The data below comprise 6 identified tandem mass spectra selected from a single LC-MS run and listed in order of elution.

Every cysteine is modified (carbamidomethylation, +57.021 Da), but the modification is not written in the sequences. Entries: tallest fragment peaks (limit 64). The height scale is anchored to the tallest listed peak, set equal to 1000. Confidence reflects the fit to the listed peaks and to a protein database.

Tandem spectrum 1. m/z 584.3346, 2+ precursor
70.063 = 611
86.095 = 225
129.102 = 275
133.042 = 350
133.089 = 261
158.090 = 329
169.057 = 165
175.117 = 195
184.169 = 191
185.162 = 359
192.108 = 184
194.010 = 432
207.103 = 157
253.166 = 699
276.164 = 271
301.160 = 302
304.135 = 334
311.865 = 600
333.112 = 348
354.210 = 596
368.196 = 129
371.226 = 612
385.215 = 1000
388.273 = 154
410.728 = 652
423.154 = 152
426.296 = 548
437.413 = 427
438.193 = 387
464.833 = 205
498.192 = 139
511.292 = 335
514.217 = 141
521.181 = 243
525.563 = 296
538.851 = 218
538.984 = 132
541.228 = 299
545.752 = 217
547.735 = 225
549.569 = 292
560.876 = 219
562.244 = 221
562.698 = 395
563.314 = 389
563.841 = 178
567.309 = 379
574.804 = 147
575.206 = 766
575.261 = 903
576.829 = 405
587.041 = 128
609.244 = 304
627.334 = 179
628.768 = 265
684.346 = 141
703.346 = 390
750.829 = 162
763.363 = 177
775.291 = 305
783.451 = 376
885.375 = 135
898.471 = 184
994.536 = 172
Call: IRDNQGIPVR
Match probability: 90%
Next best: none in contention
Mods: none
Matched peaks:
70.063 = 611 (imm P)
86.095 = 225 (imm L/I)
129.102 = 275 (unassigned)
133.042 = 350 (unassigned)
133.089 = 261 (unassigned)
158.090 = 329 (y1-NH3+)
169.057 = 165 (unassigned)
175.117 = 195 (y1+)
184.169 = 191 (unassigned)
185.162 = 359 (unassigned)
192.108 = 184 (unassigned)
194.010 = 432 (unassigned)
207.103 = 157 (unassigned)
253.166 = 699 (b2-NH3+)
276.164 = 271 (unassigned)
301.160 = 302 (unassigned)
304.135 = 334 (unassigned)
311.865 = 600 (unassigned)
333.112 = 348 (unassigned)
354.210 = 596 (y3-NH3+)
368.196 = 129 (b3-NH3+)
371.226 = 612 (unassigned)
385.215 = 1000 (b3+)
388.273 = 154 (unassigned)
410.728 = 652 (unassigned)
423.154 = 152 (unassigned)
426.296 = 548 (unassigned)
437.413 = 427 (unassigned)
438.193 = 387 (unassigned)
464.833 = 205 (unassigned)
498.192 = 139 (unassigned)
511.292 = 335 (unassigned)
514.217 = 141 (unassigned)
521.181 = 243 (unassigned)
525.563 = 296 (unassigned)
538.851 = 218 (unassigned)
538.984 = 132 (unassigned)
541.228 = 299 (unassigned)
545.752 = 217 (unassigned)
547.735 = 225 (unassigned)
549.569 = 292 (unassigned)
560.876 = 219 (unassigned)
562.244 = 221 (unassigned)
562.698 = 395 (unassigned)
563.314 = 389 (unassigned)
563.841 = 178 (unassigned)
567.309 = 379 (unassigned)
574.804 = 147 (unassigned)
575.206 = 766 (unassigned)
575.261 = 903 (unassigned)
576.829 = 405 (unassigned)
587.041 = 128 (unassigned)
609.244 = 304 (unassigned)
627.334 = 179 (unassigned)
628.768 = 265 (unassigned)
684.346 = 141 (b6+)
703.346 = 390 (unassigned)
750.829 = 162 (unassigned)
763.363 = 177 (unassigned)
775.291 = 305 (unassigned)
783.451 = 376 (y7+)
885.375 = 135 (unassigned)
898.471 = 184 (y8+)
994.536 = 172 (unassigned)

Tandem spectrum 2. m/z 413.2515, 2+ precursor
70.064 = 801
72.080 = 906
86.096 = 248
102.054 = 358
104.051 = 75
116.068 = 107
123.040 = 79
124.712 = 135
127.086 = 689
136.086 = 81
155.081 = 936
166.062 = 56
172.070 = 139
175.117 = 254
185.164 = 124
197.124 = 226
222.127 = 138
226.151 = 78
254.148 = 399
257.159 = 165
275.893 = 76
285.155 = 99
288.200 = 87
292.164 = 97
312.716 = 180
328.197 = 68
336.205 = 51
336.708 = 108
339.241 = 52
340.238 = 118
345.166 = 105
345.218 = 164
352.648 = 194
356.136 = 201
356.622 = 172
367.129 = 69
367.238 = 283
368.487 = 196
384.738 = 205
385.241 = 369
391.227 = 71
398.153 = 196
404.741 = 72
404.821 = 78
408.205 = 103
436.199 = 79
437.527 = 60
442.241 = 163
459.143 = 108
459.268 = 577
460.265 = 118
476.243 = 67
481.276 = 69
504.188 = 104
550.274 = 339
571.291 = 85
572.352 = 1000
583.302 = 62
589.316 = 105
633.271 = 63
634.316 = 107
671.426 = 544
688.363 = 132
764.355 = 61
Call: GPVLNGLR
Match probability: 99%
Next best: none in contention
Mods: none
Matched peaks:
70.064 = 801 (imm P)
72.080 = 906 (imm V)
86.096 = 248 (imm L/I)
102.054 = 358 (unassigned)
104.051 = 75 (unassigned)
116.068 = 107 (unassigned)
123.040 = 79 (unassigned)
124.712 = 135 (unassigned)
127.086 = 689 (a2+)
136.086 = 81 (unassigned)
155.081 = 936 (b2+)
166.062 = 56 (unassigned)
172.070 = 139 (NG internal)
175.117 = 254 (y1+)
185.164 = 124 (unassigned)
197.124 = 226 (unassigned)
222.127 = 138 (unassigned)
226.151 = 78 (a3+)
254.148 = 399 (b3+)
257.159 = 165 (unassigned)
275.893 = 76 (unassigned)
285.155 = 99 (LNG internal)
288.200 = 87 (y2+)
292.164 = 97 (unassigned)
312.716 = 180 (unassigned)
328.197 = 68 (y3-NH3+)
336.205 = 51 (y6++)
336.708 = 108 (unassigned)
339.241 = 52 (unassigned)
340.238 = 118 (unassigned)
345.166 = 105 (unassigned)
345.218 = 164 (y3+)
352.648 = 194 (unassigned)
356.136 = 201 (unassigned)
356.622 = 172 (unassigned)
367.129 = 69 (unassigned)
367.238 = 283 (b4+)
368.487 = 196 (unassigned)
384.738 = 205 (y7++)
385.241 = 369 (unassigned)
391.227 = 71 (unassigned)
398.153 = 196 (unassigned)
404.741 = 72 (precursor-NH3++)
404.821 = 78 (unassigned)
408.205 = 103 (unassigned)
436.199 = 79 (unassigned)
437.527 = 60 (unassigned)
442.241 = 163 (y4-NH3+)
459.143 = 108 (unassigned)
459.268 = 577 (y4+)
460.265 = 118 (unassigned)
476.243 = 67 (unassigned)
481.276 = 69 (b5+)
504.188 = 104 (unassigned)
550.274 = 339 (unassigned)
571.291 = 85 (unassigned)
572.352 = 1000 (y5+)
583.302 = 62 (unassigned)
589.316 = 105 (unassigned)
633.271 = 63 (unassigned)
634.316 = 107 (unassigned)
671.426 = 544 (y6+)
688.363 = 132 (unassigned)
764.355 = 61 (unassigned)

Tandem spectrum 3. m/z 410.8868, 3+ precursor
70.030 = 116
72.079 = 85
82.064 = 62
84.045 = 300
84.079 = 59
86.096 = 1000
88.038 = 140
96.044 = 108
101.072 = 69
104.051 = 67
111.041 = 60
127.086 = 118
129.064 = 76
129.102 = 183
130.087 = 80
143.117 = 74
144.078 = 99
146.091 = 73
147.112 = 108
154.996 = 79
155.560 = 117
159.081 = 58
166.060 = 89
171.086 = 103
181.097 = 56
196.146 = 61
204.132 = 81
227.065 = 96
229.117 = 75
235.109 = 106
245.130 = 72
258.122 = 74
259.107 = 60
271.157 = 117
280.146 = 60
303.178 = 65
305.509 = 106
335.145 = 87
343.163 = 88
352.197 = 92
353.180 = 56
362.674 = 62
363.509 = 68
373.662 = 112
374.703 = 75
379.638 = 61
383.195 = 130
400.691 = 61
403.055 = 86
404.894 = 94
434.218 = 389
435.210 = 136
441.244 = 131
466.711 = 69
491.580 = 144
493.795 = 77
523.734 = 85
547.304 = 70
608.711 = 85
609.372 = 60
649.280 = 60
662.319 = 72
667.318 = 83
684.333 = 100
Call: QQIAQDIMQR
Match probability: 90%
Next best: none in contention
Mods: none
Matched peaks:
70.030 = 116 (unassigned)
72.079 = 85 (unassigned)
82.064 = 62 (unassigned)
84.045 = 300 (imm Q-NH3)
84.079 = 59 (unassigned)
86.096 = 1000 (imm L/I)
88.038 = 140 (imm D)
96.044 = 108 (unassigned)
101.072 = 69 (a1+)
104.051 = 67 (imm M)
111.041 = 60 (unassigned)
127.086 = 118 (unassigned)
129.064 = 76 (unassigned)
129.102 = 183 (unassigned)
130.087 = 80 (unassigned)
143.117 = 74 (unassigned)
144.078 = 99 (unassigned)
146.091 = 73 (unassigned)
147.112 = 108 (unassigned)
154.996 = 79 (unassigned)
155.560 = 117 (unassigned)
159.081 = 58 (unassigned)
166.060 = 89 (unassigned)
171.086 = 103 (unassigned)
181.097 = 56 (unassigned)
196.146 = 61 (unassigned)
204.132 = 81 (unassigned)
227.065 = 96 (unassigned)
229.117 = 75 (unassigned)
235.109 = 106 (unassigned)
245.130 = 72 (unassigned)
258.122 = 74 (unassigned)
259.107 = 60 (unassigned)
271.157 = 117 (unassigned)
280.146 = 60 (unassigned)
303.178 = 65 (y2+)
305.509 = 106 (unassigned)
335.145 = 87 (unassigned)
343.163 = 88 (unassigned)
352.197 = 92 (b3-H2O+)
353.180 = 56 (b3-NH3+)
362.674 = 62 (unassigned)
363.509 = 68 (unassigned)
373.662 = 112 (unassigned)
374.703 = 75 (unassigned)
379.638 = 61 (unassigned)
383.195 = 130 (unassigned)
400.691 = 61 (unassigned)
403.055 = 86 (unassigned)
404.894 = 94 (unassigned)
434.218 = 389 (y3+)
435.210 = 136 (unassigned)
441.244 = 131 (b4+)
466.711 = 69 (unassigned)
491.580 = 144 (unassigned)
493.795 = 77 (unassigned)
523.734 = 85 (unassigned)
547.304 = 70 (y4+)
608.711 = 85 (unassigned)
609.372 = 60 (unassigned)
649.280 = 60 (unassigned)
662.319 = 72 (y5+)
667.318 = 83 (unassigned)
684.333 = 100 (b6+)

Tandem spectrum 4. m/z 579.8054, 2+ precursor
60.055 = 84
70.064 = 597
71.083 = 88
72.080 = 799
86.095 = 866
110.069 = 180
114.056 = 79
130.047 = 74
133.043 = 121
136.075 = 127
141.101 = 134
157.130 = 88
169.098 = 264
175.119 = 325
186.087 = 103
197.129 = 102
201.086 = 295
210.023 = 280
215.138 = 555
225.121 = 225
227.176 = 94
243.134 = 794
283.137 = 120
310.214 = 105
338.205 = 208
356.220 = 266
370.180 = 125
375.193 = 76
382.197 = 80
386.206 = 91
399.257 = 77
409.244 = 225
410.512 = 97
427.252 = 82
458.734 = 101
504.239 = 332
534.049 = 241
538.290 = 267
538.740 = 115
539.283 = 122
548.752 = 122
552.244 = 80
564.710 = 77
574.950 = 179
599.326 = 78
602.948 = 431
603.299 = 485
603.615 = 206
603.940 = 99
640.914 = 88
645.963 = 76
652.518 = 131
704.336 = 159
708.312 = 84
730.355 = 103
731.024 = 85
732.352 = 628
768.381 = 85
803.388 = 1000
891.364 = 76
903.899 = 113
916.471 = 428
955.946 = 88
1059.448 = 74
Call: ELLAEVEAER
Match probability: 99%
Next best: none in contention
Mods: none
Matched peaks:
60.055 = 84 (unassigned)
70.064 = 597 (unassigned)
71.083 = 88 (unassigned)
72.080 = 799 (imm V)
86.095 = 866 (imm L/I)
110.069 = 180 (unassigned)
114.056 = 79 (unassigned)
130.047 = 74 (unassigned)
133.043 = 121 (unassigned)
136.075 = 127 (unassigned)
141.101 = 134 (unassigned)
157.130 = 88 (unassigned)
169.098 = 264 (unassigned)
175.119 = 325 (y1+)
186.087 = 103 (unassigned)
197.129 = 102 (unassigned)
201.086 = 295 (AE internal)
210.023 = 280 (unassigned)
215.138 = 555 (a2+)
225.121 = 225 (b2-H2O+)
227.176 = 94 (LL internal)
243.134 = 794 (b2+)
283.137 = 120 (unassigned)
310.214 = 105 (unassigned)
338.205 = 208 (b3-H2O+)
356.220 = 266 (b3+)
370.180 = 125 (unassigned)
375.193 = 76 (y3+)
382.197 = 80 (unassigned)
386.206 = 91 (unassigned)
399.257 = 77 (a4+)
409.244 = 225 (b4-H2O+)
410.512 = 97 (unassigned)
427.252 = 82 (b4+)
458.734 = 101 (y8++)
504.239 = 332 (y4+)
534.049 = 241 (unassigned)
538.290 = 267 (b5-H2O+)
538.740 = 115 (unassigned)
539.283 = 122 (unassigned)
548.752 = 122 (unassigned)
552.244 = 80 (unassigned)
564.710 = 77 (unassigned)
574.950 = 179 (unassigned)
599.326 = 78 (unassigned)
602.948 = 431 (unassigned)
603.299 = 485 (y5+)
603.615 = 206 (unassigned)
603.940 = 99 (unassigned)
640.914 = 88 (unassigned)
645.963 = 76 (unassigned)
652.518 = 131 (unassigned)
704.336 = 159 (unassigned)
708.312 = 84 (unassigned)
730.355 = 103 (unassigned)
731.024 = 85 (unassigned)
732.352 = 628 (y6+)
768.381 = 85 (unassigned)
803.388 = 1000 (y7+)
891.364 = 76 (unassigned)
903.899 = 113 (unassigned)
916.471 = 428 (y8+)
955.946 = 88 (unassigned)
1059.448 = 74 (unassigned)

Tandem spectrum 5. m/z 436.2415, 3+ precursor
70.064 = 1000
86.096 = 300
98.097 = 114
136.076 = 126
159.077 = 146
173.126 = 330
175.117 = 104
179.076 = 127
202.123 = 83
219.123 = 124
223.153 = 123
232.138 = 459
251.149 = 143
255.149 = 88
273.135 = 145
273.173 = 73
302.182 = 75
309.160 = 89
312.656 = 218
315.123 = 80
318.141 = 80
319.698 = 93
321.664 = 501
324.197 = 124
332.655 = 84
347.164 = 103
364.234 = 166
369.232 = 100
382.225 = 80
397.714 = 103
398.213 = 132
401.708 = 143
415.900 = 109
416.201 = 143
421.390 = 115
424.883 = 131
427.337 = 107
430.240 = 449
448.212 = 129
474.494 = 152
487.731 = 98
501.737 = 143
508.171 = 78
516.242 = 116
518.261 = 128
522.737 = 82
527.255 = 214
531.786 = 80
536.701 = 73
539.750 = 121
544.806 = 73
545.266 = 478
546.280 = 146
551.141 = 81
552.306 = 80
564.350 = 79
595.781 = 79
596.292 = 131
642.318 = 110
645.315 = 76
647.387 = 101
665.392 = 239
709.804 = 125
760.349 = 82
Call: SLLHLTPPTDGR
Match probability: 99%
Next best: none in contention
Mods: none
Matched peaks:
70.064 = 1000 (imm P)
86.096 = 300 (imm L/I)
98.097 = 114 (unassigned)
136.076 = 126 (unassigned)
159.077 = 146 (unassigned)
173.126 = 330 (a2+)
175.117 = 104 (y1+)
179.076 = 127 (unassigned)
202.123 = 83 (unassigned)
219.123 = 124 (unassigned)
223.153 = 123 (LH-CO internal)
232.138 = 459 (y2+)
251.149 = 143 (LH internal)
255.149 = 88 (unassigned)
273.135 = 145 (y5++)
273.173 = 73 (unassigned)
302.182 = 75 (unassigned)
309.160 = 89 (unassigned)
312.656 = 218 (y6-H2O++)
315.123 = 80 (unassigned)
318.141 = 80 (unassigned)
319.698 = 93 (unassigned)
321.664 = 501 (y6++)
324.197 = 124 (b6-H2O++)
332.655 = 84 (unassigned)
347.164 = 103 (y3+)
364.234 = 166 (LLH internal)
369.232 = 100 (unassigned)
382.225 = 80 (unassigned)
397.714 = 103 (unassigned)
398.213 = 132 (unassigned)
401.708 = 143 (unassigned)
415.900 = 109 (unassigned)
416.201 = 143 (unassigned)
421.390 = 115 (unassigned)
424.883 = 131 (unassigned)
427.337 = 107 (unassigned)
430.240 = 449 (precursor-H2O+++)
448.212 = 129 (y4+)
474.494 = 152 (unassigned)
487.731 = 98 (unassigned)
501.737 = 143 (unassigned)
508.171 = 78 (unassigned)
516.242 = 116 (unassigned)
518.261 = 128 (unassigned)
522.737 = 82 (unassigned)
527.255 = 214 (y5-H2O+)
531.786 = 80 (unassigned)
536.701 = 73 (unassigned)
539.750 = 121 (unassigned)
544.806 = 73 (unassigned)
545.266 = 478 (y5+)
546.280 = 146 (unassigned)
551.141 = 81 (unassigned)
552.306 = 80 (unassigned)
564.350 = 79 (b5+)
595.781 = 79 (unassigned)
596.292 = 131 (unassigned)
642.318 = 110 (y6+)
645.315 = 76 (unassigned)
647.387 = 101 (b6-H2O+)
665.392 = 239 (b6+)
709.804 = 125 (unassigned)
760.349 = 82 (unassigned)

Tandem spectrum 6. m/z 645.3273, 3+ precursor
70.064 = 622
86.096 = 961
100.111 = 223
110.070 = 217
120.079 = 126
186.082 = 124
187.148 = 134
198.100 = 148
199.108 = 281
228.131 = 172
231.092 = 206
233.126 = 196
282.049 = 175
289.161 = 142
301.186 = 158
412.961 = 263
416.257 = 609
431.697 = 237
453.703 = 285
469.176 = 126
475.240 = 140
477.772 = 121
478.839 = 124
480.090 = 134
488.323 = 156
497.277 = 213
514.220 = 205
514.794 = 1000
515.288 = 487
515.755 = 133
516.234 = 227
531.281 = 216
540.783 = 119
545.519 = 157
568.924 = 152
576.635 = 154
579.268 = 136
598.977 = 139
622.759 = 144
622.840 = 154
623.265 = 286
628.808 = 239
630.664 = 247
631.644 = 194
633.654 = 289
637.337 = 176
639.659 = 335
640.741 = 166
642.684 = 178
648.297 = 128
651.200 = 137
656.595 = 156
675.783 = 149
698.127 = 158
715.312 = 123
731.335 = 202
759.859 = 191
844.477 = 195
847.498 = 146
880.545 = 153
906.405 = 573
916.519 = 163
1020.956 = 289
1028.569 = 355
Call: TPDRPSDHPSSLLDQLR
Match probability: 90%
Next best: none in contention
Mods: none
Matched peaks:
70.064 = 622 (imm P)
86.096 = 961 (imm L/I)
100.111 = 223 (unassigned)
110.070 = 217 (imm H)
120.079 = 126 (unassigned)
186.082 = 124 (unassigned)
187.148 = 134 (unassigned)
198.100 = 148 (unassigned)
199.108 = 281 (b2+)
228.131 = 172 (unassigned)
231.092 = 206 (unassigned)
233.126 = 196 (unassigned)
282.049 = 175 (unassigned)
289.161 = 142 (unassigned)
301.186 = 158 (unassigned)
412.961 = 263 (unassigned)
416.257 = 609 (y3+)
431.697 = 237 (unassigned)
453.703 = 285 (b8++)
469.176 = 126 (unassigned)
475.240 = 140 (unassigned)
477.772 = 121 (unassigned)
478.839 = 124 (unassigned)
480.090 = 134 (unassigned)
488.323 = 156 (unassigned)
497.277 = 213 (unassigned)
514.220 = 205 (unassigned)
514.794 = 1000 (y9++)
515.288 = 487 (unassigned)
515.755 = 133 (unassigned)
516.234 = 227 (unassigned)
531.281 = 216 (y4+)
540.783 = 119 (unassigned)
545.519 = 157 (unassigned)
568.924 = 152 (unassigned)
576.635 = 154 (unassigned)
579.268 = 136 (unassigned)
598.977 = 139 (unassigned)
622.759 = 144 (unassigned)
622.840 = 154 (unassigned)
623.265 = 286 (unassigned)
628.808 = 239 (unassigned)
630.664 = 247 (unassigned)
631.644 = 194 (unassigned)
633.654 = 289 (unassigned)
637.337 = 176 (unassigned)
639.659 = 335 (precursor-NH3+++)
640.741 = 166 (unassigned)
642.684 = 178 (unassigned)
648.297 = 128 (unassigned)
651.200 = 137 (unassigned)
656.595 = 156 (unassigned)
675.783 = 149 (unassigned)
698.127 = 158 (unassigned)
715.312 = 123 (unassigned)
731.335 = 202 (unassigned)
759.859 = 191 (b14++)
844.477 = 195 (y7+)
847.498 = 146 (unassigned)
880.545 = 153 (unassigned)
906.405 = 573 (b8+)
916.519 = 163 (unassigned)
1020.956 = 289 (unassigned)
1028.569 = 355 (y9+)

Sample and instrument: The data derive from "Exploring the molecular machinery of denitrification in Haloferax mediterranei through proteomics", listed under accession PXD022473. Sample from Haloferax mediterranei ATCC 33500. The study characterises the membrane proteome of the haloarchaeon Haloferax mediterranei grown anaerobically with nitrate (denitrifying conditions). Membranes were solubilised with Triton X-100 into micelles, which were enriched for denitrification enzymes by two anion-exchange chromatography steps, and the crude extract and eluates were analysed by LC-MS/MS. The sample: strain: R-4 (ATCC 33500); material: membrane fraction (detergent micelles); genotype: wild type; treatment: anaerobic with 50 mM nitrate (denitrifying); time: 6 days anaerobic incubation; medium: 20% salt water with 0.5% yeast extract; extract: Triton X-100 solubilised membrane proteins; method: reversed-phase peptide LC, positive ESI QTOF, Auto MS/MS. The enzyme used for digestion was trypsin. Fragmentation was done with CID.